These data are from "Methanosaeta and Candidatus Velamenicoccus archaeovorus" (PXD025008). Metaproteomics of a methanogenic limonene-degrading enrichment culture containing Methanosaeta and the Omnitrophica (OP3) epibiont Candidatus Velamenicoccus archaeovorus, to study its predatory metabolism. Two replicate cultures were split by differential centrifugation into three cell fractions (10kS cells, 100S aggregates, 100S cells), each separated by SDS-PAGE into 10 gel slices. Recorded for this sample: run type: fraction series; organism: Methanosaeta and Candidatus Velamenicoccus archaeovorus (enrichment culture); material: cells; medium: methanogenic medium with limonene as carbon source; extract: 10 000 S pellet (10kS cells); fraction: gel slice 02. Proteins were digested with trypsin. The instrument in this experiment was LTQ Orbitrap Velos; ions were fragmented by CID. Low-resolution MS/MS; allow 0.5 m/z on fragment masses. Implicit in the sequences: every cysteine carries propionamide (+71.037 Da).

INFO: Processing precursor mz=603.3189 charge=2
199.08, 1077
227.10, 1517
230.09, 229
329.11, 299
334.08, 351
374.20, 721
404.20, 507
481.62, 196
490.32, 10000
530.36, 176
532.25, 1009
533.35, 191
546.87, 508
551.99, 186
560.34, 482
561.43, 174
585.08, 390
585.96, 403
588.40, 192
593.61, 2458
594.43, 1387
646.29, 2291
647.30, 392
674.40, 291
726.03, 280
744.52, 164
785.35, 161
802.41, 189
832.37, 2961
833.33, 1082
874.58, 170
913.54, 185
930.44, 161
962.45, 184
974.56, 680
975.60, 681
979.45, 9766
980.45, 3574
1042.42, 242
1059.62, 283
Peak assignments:
404.20 y4+
532.25 y5+
646.29 y6+
832.37 y7+
979.45 y8+
490.32 y8++
546.87 y9++
227.10 b2+
374.20 b3+
560.34 b4+
674.40 b5+
802.41 b6+
930.44 b8+
1059.62 b9+
329.11 y3-H2O+
785.35 b6-NH3+
1042.42 b9-NH3+
199.08 a2+
533.35 y5+ 13C
561.43 b4+ 13C
647.30 y6+ 13C
833.33 y7+ 13C
980.45 y8+ 13C
Candidate peptides: {"LIFWNQGAEK": "99%"}
Modifications: none
Calculated mass: 1204.6241 Da
Share of listed intensity explained: 82%
Precursor neutral mass: 1204.623 Da
Order not shown by the fragments: G7-A8